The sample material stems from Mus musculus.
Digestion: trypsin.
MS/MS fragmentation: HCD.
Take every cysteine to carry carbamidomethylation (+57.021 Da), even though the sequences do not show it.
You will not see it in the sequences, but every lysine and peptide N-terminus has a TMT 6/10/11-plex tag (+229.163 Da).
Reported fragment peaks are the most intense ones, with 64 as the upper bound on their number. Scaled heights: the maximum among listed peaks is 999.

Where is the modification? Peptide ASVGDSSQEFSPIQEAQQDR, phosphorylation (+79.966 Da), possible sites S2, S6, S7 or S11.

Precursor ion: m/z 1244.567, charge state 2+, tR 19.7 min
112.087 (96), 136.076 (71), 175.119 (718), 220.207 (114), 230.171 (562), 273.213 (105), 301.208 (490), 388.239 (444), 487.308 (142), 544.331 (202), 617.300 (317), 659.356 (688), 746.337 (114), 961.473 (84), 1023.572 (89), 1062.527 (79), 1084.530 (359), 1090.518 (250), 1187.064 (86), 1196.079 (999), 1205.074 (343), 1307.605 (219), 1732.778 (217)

Localized to S11: ASVGDSSQEFS(+79.97)PIQEAQQDR. The signal assigned to b8 at 961.473 and b9 at 1090.518 is compatible with S11 and not with S7. It is S11, and not S6, that fits b8 at 961.473 and b9 at 1090.518. Looking at b2 at 388.239, b5 at 659.356 and b9 at 1090.518, the match is with S11, not with S2.

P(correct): 0.99
Fragment assignments:
  175.119 y1
  617.300 y5
  746.337 y6
  1084.530 y9
  301.208 b1
  388.239 b2
  487.308 b3
  544.331 b4
  659.356 b5
  961.473 b8
  1090.518 b9
  273.213 a1
  1062.527 a9
  112.087 immonium R-NH3
  230.171 tag ion